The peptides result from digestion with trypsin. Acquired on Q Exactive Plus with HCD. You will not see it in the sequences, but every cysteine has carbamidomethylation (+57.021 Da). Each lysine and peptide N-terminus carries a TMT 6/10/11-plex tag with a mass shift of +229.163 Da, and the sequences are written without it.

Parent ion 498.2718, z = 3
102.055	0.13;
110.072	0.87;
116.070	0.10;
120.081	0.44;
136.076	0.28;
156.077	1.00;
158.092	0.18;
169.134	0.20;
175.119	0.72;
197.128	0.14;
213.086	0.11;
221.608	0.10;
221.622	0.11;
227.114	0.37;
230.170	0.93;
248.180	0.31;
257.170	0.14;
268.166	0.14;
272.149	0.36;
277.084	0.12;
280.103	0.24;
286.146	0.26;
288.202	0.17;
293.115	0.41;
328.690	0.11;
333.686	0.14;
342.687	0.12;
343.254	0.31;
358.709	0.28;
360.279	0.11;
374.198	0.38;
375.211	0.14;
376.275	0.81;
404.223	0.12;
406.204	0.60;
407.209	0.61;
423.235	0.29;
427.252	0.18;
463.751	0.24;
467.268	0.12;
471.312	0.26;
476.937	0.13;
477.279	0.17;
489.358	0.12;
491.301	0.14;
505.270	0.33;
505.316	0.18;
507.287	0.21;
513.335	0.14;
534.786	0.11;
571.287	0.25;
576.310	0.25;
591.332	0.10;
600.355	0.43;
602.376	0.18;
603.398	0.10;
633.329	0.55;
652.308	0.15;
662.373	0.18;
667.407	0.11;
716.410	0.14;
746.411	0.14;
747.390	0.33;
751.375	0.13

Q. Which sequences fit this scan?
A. IQEM(+15.99)LGAVGSSR
Certainty: 0.99
Close rivals: -

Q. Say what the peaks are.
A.
175.119,y1 +R
406.204,y4 +GSS
505.270,y5 +V
576.310,y6 +A
633.329,y7 +G
746.411,y8 +L
343.254,b1 +I
471.312,b2 +Q
600.355,b3 +E
747.390,b4 +M(+15.99)
158.092,y1-NH3
476.937,p-CH4SO+++
102.055,E immonium
230.170,cleaved tag

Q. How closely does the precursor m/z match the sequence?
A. Theory gives m/z 498.2712; the error is then +1.2 ppm.

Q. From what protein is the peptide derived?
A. Fructose-bisphosphate aldolase (E8L03_15230, A0ABX6NHT3), residues 39 to 50; the same sequence is also encoded elsewhere (other genes: 1).